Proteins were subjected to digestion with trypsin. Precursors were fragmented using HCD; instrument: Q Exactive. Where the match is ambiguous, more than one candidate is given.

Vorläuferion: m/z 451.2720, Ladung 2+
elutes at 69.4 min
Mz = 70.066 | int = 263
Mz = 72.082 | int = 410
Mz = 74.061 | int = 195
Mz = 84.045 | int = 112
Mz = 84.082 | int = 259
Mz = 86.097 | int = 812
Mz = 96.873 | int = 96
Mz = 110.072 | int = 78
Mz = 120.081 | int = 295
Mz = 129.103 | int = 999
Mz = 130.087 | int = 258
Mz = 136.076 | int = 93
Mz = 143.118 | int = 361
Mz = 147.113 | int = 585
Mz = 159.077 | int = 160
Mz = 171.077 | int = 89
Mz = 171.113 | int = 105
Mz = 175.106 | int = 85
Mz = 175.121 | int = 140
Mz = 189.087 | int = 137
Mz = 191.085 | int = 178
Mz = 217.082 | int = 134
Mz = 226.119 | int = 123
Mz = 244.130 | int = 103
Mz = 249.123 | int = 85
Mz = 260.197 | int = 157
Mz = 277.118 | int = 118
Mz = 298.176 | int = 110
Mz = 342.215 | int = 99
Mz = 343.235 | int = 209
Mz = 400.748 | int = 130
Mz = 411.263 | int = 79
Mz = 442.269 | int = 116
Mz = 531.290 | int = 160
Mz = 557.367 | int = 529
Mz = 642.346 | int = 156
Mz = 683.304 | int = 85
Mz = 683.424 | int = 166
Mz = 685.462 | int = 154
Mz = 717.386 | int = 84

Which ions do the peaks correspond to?
147.113: y1, 260.197: y2, 557.367: y5, 685.462: y6, 343.235: y6^2, 400.748: y7^2, 217.082: b2, 642.346: b6, 129.103: y1-18, 130.087: y1-17, 74.061: a1, 189.087: a2, 442.269: p-18^2, 244.130: int(DK), 298.176: int(PSI), 411.263: int(PSII), 70.066: immonium P, 84.082: immonium K-17, 86.097: immonium L/I

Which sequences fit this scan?
1. TDKPSIIK, 99%